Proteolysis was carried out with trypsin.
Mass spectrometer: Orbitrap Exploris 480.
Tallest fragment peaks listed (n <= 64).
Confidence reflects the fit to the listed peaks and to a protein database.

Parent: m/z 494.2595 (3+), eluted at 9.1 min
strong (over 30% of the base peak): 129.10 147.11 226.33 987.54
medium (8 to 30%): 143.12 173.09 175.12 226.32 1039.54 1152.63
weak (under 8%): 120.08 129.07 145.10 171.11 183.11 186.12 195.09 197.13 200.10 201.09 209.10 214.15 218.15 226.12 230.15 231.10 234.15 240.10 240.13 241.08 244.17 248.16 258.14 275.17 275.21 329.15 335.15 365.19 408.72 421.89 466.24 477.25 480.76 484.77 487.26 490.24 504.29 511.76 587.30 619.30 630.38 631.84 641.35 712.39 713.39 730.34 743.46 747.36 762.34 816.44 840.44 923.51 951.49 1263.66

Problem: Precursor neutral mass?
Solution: The expression (m/z − 1.00728) × 3 evaluates to 1479.757 Da.

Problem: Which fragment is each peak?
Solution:
ion	m/z
y1-H2O	129.10
y1	147.11
a2	173.09
b2	201.09
b3	329.15
y4-NH3	487.26
y4	504.29
y9-NH3^2+	511.76
y11-H2O^2+	631.84
y5	641.35
y6	712.39
y7	840.44
y9	1039.54
y10	1152.63
y11-NH3	1263.66

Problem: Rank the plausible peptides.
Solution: AEQLAQQAHSNRK, 0.99

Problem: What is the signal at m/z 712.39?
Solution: Peak m/z 712.39 -> y6: the last 6 residues (AHSNRK), charge 1+.

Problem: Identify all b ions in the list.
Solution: b2 and b3.

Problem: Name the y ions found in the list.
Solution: y1, y4, y5, y6, y7, y9 and y10.